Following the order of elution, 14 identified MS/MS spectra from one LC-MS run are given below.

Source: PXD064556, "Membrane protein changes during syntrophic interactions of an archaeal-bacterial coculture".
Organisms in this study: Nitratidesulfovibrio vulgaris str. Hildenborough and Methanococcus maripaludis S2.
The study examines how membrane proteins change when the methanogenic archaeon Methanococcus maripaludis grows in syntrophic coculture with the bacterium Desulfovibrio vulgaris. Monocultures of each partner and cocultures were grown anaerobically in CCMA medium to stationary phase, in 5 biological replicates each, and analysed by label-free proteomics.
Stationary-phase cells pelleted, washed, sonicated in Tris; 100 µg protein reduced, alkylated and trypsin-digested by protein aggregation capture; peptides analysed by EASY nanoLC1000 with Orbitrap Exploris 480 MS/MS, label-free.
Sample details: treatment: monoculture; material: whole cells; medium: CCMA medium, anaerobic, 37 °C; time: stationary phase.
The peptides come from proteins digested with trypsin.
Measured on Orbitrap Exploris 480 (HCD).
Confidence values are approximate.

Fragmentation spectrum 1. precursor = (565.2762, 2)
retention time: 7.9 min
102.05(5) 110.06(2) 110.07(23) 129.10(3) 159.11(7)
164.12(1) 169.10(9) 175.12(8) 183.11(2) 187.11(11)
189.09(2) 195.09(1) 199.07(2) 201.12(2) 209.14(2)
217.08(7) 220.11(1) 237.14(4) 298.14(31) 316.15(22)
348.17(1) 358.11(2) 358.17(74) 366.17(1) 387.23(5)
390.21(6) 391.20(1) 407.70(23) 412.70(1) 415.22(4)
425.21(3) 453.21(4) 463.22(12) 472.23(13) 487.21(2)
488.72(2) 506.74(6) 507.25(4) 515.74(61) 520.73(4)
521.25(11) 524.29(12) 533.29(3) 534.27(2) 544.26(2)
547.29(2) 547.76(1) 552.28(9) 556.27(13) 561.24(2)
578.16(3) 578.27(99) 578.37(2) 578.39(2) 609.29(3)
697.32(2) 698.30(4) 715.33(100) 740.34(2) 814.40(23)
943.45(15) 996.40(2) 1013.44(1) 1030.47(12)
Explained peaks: y1 175.12, y3 390.21, y4 521.25, y5 578.27, y6 715.33, y6++ 358.17, y7 814.40, y7++ 407.70, y8 943.45, y8++ 472.23, y9 1030.47, y9++ 515.74, b2 187.11, b3 316.15, b4 415.22, b5 552.28, b7 740.34, y5-NH3 561.24, y6-H2O 697.32, y6-NH3 698.30, y8-H2O++ 463.22, y9-H2O++ 506.74, b2-H2O 169.10, b3-H2O 298.14, b5-H2O 534.27, a2 159.11, a5 524.29, precursor-H2O++ 556.27, SE-CO internal 189.09, HG internal 195.09, SE-H2O internal 199.07, VH-CO internal 209.14, SE internal 217.08, VH internal 237.14, SEVH internal 453.21, imm. E 102.05, imm. H 110.07
Proposed sequence: VSEVHGMSQR
Confidence in the match: 99%
Mods: none
Elemental formula: C45H76N16O16S
Backbone bonds with an ion: 8 of 9
Taxon: Methanococcus maripaludis

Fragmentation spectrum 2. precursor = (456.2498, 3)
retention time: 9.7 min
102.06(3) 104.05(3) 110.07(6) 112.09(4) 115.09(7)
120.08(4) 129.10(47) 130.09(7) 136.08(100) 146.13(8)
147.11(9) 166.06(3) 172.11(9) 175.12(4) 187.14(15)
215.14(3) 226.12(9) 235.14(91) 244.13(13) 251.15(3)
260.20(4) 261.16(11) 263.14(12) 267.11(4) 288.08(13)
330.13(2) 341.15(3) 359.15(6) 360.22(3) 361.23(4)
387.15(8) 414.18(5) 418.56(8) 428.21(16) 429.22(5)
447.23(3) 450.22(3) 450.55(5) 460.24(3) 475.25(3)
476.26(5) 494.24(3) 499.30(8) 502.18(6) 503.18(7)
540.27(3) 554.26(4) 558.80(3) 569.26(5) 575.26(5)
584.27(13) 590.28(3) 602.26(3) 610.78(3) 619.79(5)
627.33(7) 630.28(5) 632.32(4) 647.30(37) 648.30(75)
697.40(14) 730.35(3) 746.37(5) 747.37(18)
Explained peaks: y1 147.11, y2 260.20, y5 632.32, y9++ 558.80, y10++ 627.33, y10+++ 418.56, b2 251.15, b4 494.24, y1-H2O 129.10, y1-NH3 130.09, imm. E 102.06, imm. H 110.07
Proposed sequence: IHENLKENEIK
Confidence in the match: 90%
Mods: none
Elemental formula: C59H99N17O20
Backbone bonds with an ion: 6 of 10
Taxon: Methanococcus maripaludis

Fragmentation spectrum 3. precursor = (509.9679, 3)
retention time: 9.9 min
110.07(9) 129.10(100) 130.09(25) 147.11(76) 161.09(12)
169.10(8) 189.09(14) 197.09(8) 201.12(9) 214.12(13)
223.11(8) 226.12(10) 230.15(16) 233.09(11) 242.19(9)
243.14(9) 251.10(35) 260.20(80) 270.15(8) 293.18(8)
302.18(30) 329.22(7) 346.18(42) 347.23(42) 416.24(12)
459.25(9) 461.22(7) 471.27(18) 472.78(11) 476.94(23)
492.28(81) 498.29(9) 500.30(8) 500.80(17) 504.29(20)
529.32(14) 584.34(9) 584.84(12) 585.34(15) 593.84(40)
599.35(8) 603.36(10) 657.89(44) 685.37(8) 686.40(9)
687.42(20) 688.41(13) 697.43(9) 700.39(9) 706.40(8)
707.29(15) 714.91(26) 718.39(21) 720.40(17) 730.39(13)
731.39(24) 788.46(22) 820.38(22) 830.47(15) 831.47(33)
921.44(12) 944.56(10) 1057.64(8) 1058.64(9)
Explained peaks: y1 147.11, y5 603.36, y5++ 302.18, y6 718.39, y7 831.47, y7++ 416.24, y8 944.56, y8++ 472.78, y9 1057.64, y9++ 529.32, y10++ 593.84, y11++ 657.89, y12++ 714.91, y12+++ 476.94, b2 214.12, b5 584.34, b6 697.43, y1-H2O 129.10, y1-NH3 130.09, y5-H2O++ 293.18, y10-H2O++ 584.84, y12-NH3++ 706.40, b2-NH3 197.09, precursor-NH3+++ 504.29, y10-H2O++ M+1 585.34, y9 M+1 1058.64
Proposed sequence: VNKELIIDDRGKK
Confidence in the match: 99%
Mods: none
Elemental formula: C66H118N20O21
Backbone bonds with an ion: 9 of 12
Taxon: Methanococcus maripaludis

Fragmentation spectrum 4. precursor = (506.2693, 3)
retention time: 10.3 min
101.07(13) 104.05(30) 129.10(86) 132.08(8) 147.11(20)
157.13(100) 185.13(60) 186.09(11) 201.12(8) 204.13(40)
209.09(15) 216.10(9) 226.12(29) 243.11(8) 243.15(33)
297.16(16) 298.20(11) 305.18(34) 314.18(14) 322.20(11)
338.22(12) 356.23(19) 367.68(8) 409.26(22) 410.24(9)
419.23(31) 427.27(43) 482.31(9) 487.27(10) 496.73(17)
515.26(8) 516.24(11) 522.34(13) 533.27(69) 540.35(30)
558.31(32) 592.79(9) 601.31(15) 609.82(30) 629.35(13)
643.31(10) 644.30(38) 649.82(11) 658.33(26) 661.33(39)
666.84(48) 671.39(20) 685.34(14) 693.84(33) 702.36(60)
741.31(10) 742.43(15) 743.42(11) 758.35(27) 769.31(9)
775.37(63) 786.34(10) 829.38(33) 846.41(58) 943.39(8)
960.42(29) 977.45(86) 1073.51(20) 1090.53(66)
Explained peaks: y1 147.11, y2 204.13, y3 305.18, y4 419.23, y5 533.27, y6 661.33, y7 775.37, y8 846.41, y9 977.45, y10 1090.53, y11++ 609.82, y12++ 666.84, y13++ 702.36, b2 185.13, b4 427.27, b5 540.35, b6 671.39, b7 742.43, y1-H2O 129.10, y5-H2O 515.26, y5-NH3 516.24, y6-NH3 644.30, y7-NH3 758.35, y8-NH3 829.38, y9-NH3 960.42, y10-NH3 1073.51, y11-NH3++ 601.31, y12-NH3++ 658.33, y13-NH3++ 693.84, b4-H2O 409.26, b4-NH3 410.24, b5-H2O 522.34, a2 157.13, AN internal 186.09, NT internal 216.10, NK internal 243.15, ANK internal 314.18, NKL internal 356.23, NKLM internal 487.27, imm. Q 101.07, imm. M 104.05
Proposed sequence: LANKLMANQNNTGK
Confidence in the match: 99%
Mods: none
Elemental formula: C62H109N21O21S
Backbone bonds with an ion: 13 of 13
Taxon: Methanococcus maripaludis

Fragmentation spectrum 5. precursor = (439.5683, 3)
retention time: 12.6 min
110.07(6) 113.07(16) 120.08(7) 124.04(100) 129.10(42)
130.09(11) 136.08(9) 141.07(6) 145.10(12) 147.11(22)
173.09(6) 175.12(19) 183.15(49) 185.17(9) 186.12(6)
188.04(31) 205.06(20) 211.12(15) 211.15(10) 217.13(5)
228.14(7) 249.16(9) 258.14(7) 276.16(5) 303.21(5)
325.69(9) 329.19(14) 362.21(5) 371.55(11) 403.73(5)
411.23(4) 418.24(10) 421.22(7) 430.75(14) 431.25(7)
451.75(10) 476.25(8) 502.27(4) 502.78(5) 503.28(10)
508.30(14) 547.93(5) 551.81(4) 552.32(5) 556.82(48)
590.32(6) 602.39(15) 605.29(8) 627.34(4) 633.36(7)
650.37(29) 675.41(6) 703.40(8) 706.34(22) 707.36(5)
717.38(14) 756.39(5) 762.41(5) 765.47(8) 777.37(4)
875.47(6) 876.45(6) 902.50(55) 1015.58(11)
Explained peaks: y1 147.11, y2 276.16, y4 503.28, y6 717.38, y8 902.50, y8++ 451.75, y9 1015.58, y9++ 508.30, y10++ 556.82, y10+++ 371.55, b2 205.06, y1-H2O 129.10, y1-NH3 130.09, y2-H2O 258.14, b2-CH4SO 141.07, precursor-CH4SO+++ 418.24
Proposed sequence: GM(ox)PIGKDVNLEK
Confidence in the match: 99%
Mods: oxidation on M2
Elemental formula: C56H97N15O19S
Backbone bonds with an ion: 7 of 11
Taxon: Methanococcus maripaludis

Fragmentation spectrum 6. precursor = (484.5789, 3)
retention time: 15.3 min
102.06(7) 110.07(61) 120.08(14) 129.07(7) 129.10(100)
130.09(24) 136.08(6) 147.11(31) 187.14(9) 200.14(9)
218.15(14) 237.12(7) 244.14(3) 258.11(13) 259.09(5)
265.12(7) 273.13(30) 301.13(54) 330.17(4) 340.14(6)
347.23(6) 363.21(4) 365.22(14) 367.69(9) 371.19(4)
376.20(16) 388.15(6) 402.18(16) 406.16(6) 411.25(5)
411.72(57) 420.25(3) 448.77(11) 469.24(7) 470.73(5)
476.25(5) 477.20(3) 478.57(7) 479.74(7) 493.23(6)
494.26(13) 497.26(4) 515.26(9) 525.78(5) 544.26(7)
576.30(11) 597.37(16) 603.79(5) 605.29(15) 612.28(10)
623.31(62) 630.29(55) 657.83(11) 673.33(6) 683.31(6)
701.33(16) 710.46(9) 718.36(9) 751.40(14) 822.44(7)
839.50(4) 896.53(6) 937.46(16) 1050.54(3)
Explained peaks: y1 147.11, y2 218.15, y3 365.22, y4 494.26, y5 623.31, y6 751.40, y6++ 376.20, y7 822.44, y7++ 411.72, y8 937.46, y8++ 469.24, y9 1050.54, y9++ 525.78, y10++ 576.30, y11++ 657.83, b2 301.13, b3 402.18, b4 515.26, b5 630.29, b6 701.33, b8++ 479.74, b9++ 544.26, y1-H2O 129.10, y1-NH3 130.09, y2-H2O 200.14, y4-H2O 476.25, y5-H2O 605.29, y6-NH3++ 367.69, b4-H2O 497.26, b5-H2O 612.28, b6-H2O 683.31, b8-H2O++ 470.73, a2 273.13, a6 673.33, precursor-H2O+++ 478.57, YT-CO internal 237.12, EE internal 259.09, YT internal 265.12, TID internal 330.17, EEF-H2O internal 388.15, EEF internal 406.16, EEFA internal 477.20, YTID internal 493.23, imm. E 102.06, imm. H 110.07, imm. F 120.08, imm. Y 136.08
Proposed sequence: HYTIDAKEEFAK
Confidence in the match: 99%
Mods: none
Elemental formula: C66H98N16O21
Backbone bonds with an ion: 11 of 11
Taxon: Methanococcus maripaludis

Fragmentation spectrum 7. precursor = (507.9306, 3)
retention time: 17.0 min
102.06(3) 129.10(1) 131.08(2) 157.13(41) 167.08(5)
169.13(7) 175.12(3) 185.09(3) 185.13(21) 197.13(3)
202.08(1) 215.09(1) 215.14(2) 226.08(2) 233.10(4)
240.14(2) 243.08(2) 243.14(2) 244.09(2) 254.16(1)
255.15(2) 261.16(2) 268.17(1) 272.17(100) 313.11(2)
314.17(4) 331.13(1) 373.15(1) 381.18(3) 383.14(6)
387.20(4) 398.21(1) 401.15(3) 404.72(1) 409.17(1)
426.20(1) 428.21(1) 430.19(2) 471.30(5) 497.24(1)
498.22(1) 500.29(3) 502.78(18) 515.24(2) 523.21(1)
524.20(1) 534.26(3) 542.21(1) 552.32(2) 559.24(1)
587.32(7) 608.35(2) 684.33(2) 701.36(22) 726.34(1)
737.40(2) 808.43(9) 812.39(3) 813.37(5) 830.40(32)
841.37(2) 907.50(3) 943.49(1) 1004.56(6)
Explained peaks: y2 261.16, y2++ 131.08, y4 471.30, y5 608.35, y6 737.40, y7 808.43, y7++ 404.72, y8 907.50, y9 1004.56, y9++ 502.78, y10++ 552.32, y1-H2O 129.10, b2-H2O 243.08, b4-H2O 401.15, a1 102.06, a2 233.10
Proposed sequence: EMGTVPVAEHPLNK
Confidence in the match: 99%
Mods: none
Elemental formula: C66H108N18O21S
Backbone bonds with an ion: 8 of 13
Taxon: Methanococcus maripaludis
Another precursor seems to contribute: ALENSLDPR, 2+, precursor 507.77. Ions: y1 175.12, b2 185.13, y2 272.17, b3 314.17, y3 387.20, b4 428.21, b5 515.24, y5 587.32, y6 701.36, y7 830.40, y8 943.49

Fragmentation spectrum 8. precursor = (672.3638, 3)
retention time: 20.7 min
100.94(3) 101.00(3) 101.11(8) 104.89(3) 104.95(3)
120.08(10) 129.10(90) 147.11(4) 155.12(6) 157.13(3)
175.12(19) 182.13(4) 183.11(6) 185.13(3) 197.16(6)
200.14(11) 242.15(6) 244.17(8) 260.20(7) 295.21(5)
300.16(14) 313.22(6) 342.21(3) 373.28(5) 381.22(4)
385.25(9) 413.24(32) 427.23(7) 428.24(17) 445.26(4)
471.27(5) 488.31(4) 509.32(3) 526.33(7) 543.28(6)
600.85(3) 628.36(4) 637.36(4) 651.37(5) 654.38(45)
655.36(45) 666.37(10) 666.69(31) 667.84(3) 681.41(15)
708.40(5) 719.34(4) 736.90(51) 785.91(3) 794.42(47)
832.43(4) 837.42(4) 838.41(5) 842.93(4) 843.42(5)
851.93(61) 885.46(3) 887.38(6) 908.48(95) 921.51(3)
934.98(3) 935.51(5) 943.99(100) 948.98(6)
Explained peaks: y1 175.12, y5 471.27, y7 681.41, y11++ 600.85, y12++ 651.37, y13++ 708.40, y14++ 736.90, y15++ 794.42, y16++ 851.93, y17++ 908.48, y18++ 943.99, b2 200.14, b3 313.22, b5 543.28, b12++ 667.84, b17++ 885.46, y15-NH3++ 785.91, y16-H2O++ 842.93, y16-NH3++ 843.42, y18-H2O++ 934.98, b2-H2O 182.13, b2-NH3 183.11, b3-H2O 295.21, a1 101.11, precursor-H2O+++ 666.37, precursor-NH3+++ 666.69, AL-CO internal 157.13, AL internal 185.13, ALD internal 300.16
Proposed sequence: KALDDGNTSYLRPLPGAAR
Confidence in the match: 99%
Mods: none
Elemental formula: C87H143N27O28
Backbone bonds with an ion: 12 of 18
Taxon: Methanococcus maripaludis

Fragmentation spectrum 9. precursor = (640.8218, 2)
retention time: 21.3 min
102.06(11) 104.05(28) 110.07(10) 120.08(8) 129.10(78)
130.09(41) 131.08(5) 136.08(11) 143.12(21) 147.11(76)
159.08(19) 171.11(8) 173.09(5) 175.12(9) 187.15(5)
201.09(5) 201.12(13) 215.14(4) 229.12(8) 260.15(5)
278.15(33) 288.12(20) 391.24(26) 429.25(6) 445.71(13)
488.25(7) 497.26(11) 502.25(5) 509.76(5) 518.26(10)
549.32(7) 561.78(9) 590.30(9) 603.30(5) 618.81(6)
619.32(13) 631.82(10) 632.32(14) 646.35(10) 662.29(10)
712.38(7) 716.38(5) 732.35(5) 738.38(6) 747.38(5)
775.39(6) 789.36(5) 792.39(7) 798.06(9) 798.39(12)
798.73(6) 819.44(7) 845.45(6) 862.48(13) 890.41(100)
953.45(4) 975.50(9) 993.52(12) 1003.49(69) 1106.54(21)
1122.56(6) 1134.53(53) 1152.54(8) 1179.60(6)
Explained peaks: y1 147.11, y2 278.15, y3 391.24, y7 862.48, y8 993.52, y8++ 497.26, y9 1122.56, y9++ 561.78, y10 1179.60, y10++ 590.30, b2 159.08, b3 288.12, b6 662.29, b8 890.41, b8++ 445.71, b9 1003.49, b9++ 502.25, b10 1134.53, y1-H2O 129.10, y1-NH3 130.09, y2-H2O 260.15, y4-H2O 488.25, y7-NH3 845.45, a2 131.08, a9 975.50, a10 1106.54, precursor-H2O++ 631.82, ID-CO internal 201.12, ID internal 229.12, imm. E 102.06, imm. M 104.05, precursor-H2O++ M+1 632.32
Proposed sequence: TGEMSRIDLMK
Confidence in the match: 99%
Mods: none
Elemental formula: C52H93N15O18S2
Backbone bonds with an ion: 8 of 10
Taxon: Methanococcus maripaludis

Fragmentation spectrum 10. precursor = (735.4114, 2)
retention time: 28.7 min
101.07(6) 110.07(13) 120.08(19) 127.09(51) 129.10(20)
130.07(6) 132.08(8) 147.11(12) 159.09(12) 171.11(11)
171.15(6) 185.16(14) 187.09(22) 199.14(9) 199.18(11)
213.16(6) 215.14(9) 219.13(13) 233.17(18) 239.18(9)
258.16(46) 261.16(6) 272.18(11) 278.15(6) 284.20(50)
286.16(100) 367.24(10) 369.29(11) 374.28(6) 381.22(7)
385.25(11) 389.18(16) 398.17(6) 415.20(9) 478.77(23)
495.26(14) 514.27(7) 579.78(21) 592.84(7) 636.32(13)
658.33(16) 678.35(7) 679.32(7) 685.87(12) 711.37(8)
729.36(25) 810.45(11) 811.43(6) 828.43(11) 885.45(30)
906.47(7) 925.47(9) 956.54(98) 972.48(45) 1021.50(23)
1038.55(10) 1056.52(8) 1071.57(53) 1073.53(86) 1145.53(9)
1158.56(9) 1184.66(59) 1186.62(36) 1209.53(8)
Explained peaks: y1 147.11, y3 381.22, y4 495.26, y5 658.33, y6 729.36, y7 828.43, y8 885.45, y9 972.48, y10 1073.53, y11 1186.62, b2 171.11, b3 284.20, y1-H2O 129.10, GIIT internal 385.25
Proposed sequence: IGIITSGVAYNYAK
Confidence in the match: 90%
Mods: none
Elemental formula: C68H108N16O20
Backbone bonds with an ion: 11 of 13
Taxon: Methanococcus maripaludis

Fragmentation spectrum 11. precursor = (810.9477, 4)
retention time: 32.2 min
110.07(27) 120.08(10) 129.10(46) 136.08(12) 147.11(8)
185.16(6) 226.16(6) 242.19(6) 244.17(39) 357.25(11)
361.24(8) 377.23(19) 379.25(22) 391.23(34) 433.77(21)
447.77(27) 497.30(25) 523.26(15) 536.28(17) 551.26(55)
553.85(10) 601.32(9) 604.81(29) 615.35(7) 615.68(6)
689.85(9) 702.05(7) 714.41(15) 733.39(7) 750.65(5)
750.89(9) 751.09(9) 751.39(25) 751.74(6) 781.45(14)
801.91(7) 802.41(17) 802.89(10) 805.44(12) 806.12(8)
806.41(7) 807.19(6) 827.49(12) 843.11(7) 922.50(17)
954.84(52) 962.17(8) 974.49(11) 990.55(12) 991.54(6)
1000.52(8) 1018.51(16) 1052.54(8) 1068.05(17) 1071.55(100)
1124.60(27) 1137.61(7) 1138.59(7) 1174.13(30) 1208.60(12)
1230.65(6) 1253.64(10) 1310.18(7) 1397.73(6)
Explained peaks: y1 147.11, y2 244.17, y3 357.25, y5 601.32, y6 714.41, y7 827.49, y8 990.55, y9 1137.61, y11 1397.73, y16++ 1018.51, y17++ 1068.05, y18++ 1124.60, y19++ 1174.13, y20++ 1230.65, y24+++ 954.84, y25+++ 1000.52, y25++++ 750.65, b2 242.19, b3 379.25, b7 781.45, b7++ 391.23, b8++ 447.77, b9++ 497.30, b10++ 553.85, b16++ 922.50, b16+++ 615.35, b18+++ 702.05, b19+++ 751.09, b20+++ 805.44, b21+++ 843.11, b24+++ 962.17, y1-H2O 129.10, y2-H2O 226.16, b3-H2O 361.24, imm. H 110.07, imm. F 120.08, imm. Y 136.08
Proposed sequence: KIHPPAHIVIVSERHEPYFYLLEDLPK
Confidence in the match: 99%
Mods: none
Elemental formula: C154H234N38O39
Backbone bonds with an ion: 16 of 26
Taxon: Methanococcus maripaludis

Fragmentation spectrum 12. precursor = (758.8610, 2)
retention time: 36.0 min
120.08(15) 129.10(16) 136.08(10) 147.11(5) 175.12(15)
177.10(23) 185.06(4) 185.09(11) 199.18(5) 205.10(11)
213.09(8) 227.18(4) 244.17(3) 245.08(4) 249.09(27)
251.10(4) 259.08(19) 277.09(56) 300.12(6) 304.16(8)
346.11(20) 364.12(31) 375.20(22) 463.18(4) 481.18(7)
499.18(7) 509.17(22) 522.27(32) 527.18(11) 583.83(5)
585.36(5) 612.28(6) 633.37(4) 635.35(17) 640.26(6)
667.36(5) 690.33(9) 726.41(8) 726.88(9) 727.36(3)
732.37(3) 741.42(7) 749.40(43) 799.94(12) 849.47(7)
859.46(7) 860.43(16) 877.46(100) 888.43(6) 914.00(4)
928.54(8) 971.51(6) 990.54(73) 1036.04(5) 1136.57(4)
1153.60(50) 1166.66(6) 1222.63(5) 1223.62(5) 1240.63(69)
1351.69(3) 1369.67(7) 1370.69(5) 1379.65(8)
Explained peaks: y1 175.12, y2 304.16, y3 375.20, y4 522.27, y5 635.35, y6 749.40, y7 877.46, y8 990.54, y9 1153.60, y10 1240.63, y11 1369.67, b2 277.09, b3 364.12, b4 527.18, b5 640.26, y6-NH3 732.37, y7-NH3 860.43, y9-NH3 1136.57, y10-H2O 1222.63, y10-NH3 1223.62, b2-CH4SO 213.09, b2-H2O 259.08, b3-CH4SO 300.12, b3-H2O 346.11, b4-CH4SO 463.18, b4-H2O 509.17, a2 249.09, a4 499.18, SY internal 251.10, imm. F 120.08, imm. Y 136.08
Proposed sequence: M(ox)ESYIQNLFAER
Confidence in the match: 99%
Mods: oxidation on M1
Elemental formula: C66H101N17O22S
Backbone bonds with an ion: 11 of 11
Taxon: Methanococcus maripaludis

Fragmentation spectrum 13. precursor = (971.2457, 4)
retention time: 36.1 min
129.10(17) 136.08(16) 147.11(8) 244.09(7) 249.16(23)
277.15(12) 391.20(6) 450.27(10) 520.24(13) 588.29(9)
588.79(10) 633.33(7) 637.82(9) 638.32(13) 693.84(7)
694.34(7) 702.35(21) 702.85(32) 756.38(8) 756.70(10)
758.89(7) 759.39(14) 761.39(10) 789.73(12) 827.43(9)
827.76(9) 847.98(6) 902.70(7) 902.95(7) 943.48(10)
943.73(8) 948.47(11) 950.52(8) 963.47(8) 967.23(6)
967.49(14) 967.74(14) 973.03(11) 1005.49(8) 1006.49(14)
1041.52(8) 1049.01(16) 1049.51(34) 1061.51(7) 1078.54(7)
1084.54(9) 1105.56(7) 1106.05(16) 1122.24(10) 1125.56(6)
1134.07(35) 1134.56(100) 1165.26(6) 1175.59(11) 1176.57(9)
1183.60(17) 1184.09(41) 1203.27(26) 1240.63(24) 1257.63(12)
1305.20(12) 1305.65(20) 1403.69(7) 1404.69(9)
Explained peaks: y1 147.11, y4 450.27, y17++ 1005.49, y18++ 1049.01, y19++ 1105.56, y20++ 1134.07, y20+++ 756.38, y21++ 1183.60, b2 277.15, b3 391.20, b4 520.24, b5 633.33, b6 761.39, b9 1061.51, b10 1175.59, b10++ 588.29, b11++ 637.82, b12 1403.69, b12++ 702.35, b13++ 758.89, y1-H2O 129.10, y9-NH3 1006.49, y20-NH3++ 1125.56, b11-NH3 1257.63, b12-NH3++ 693.84, a2 249.16, imm. Y 136.08, b10++ M+1 588.79, b11++ M+1 638.32, b12++ M+1 702.85, y18++ M+1 1049.51, y21++ M+1 1184.09, b12 M+1 1404.69
Proposed sequence: IYNELQKDGNVELVGLSDMNKDRLNEVSEEFGVK
Confidence in the match: 90%
Mods: none
Elemental formula: C167H269N45O59S
Backbone bonds with an ion: 16 of 33
Taxon: Methanococcus maripaludis

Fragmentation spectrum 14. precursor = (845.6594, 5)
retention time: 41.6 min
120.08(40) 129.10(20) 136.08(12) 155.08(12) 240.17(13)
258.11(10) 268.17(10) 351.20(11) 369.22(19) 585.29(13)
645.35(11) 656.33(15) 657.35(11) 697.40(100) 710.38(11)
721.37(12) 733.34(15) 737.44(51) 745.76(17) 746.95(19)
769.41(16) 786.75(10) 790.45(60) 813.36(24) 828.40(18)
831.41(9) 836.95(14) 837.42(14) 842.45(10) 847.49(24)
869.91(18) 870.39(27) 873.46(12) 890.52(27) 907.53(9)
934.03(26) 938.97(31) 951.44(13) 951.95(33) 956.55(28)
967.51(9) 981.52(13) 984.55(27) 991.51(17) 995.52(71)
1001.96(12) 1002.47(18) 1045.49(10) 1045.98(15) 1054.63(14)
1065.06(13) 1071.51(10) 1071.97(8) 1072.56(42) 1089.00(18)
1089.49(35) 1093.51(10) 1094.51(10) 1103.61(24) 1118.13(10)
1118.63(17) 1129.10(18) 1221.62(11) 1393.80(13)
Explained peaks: y6 737.44, y9 1054.63, y12 1393.80, y12++ 697.40, y13++ 746.95, y14++ 790.45, y16++ 890.52, y17++ 934.03, y18++ 984.55, y21++ 1118.13, y21+++ 745.76, y26+++ 967.51, b6 585.29, b7 656.33, b8 769.41, b16++ 873.46, b17++ 938.97, b18++ 995.52, b20++ 1072.56, b21++ 1129.10, b22+++ 786.75, y1-H2O 129.10, PG internal 155.08, IPG internal 268.17, imm. F 120.08, imm. Y 136.08, y21++ M+1 1118.63
Proposed sequence: GGEEVLALKKEGIEYEMIPGITSSISVPEIFGIPVTHRK
Confidence in the match: 90%
Mods: none
Elemental formula: C191H311N47O58S
Backbone bonds with an ion: 16 of 38
Taxon: Methanococcus maripaludis